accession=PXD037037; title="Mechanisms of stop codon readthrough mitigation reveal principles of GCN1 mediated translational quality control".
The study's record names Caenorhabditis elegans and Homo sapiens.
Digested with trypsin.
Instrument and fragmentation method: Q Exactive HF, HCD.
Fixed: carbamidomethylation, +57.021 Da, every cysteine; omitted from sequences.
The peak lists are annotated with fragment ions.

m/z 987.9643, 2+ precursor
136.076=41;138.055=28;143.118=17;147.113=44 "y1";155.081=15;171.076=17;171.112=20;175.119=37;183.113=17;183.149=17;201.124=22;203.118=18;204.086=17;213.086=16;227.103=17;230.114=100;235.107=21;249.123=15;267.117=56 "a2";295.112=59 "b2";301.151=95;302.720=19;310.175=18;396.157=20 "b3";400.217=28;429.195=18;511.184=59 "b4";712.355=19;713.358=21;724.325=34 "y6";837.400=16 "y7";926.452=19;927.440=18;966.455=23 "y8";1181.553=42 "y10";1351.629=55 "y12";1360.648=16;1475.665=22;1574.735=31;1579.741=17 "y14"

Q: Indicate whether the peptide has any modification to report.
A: Yes, oxidation on M1.

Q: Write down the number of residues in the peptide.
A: It has 17 residues.

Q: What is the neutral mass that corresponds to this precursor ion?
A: Take the m/z, subtract 1.00728, multiply what remains by 2, and you get 1973.914 Da.

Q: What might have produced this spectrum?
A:
1. M[Oxidation]FTDIGLSQELSNNFDK - firm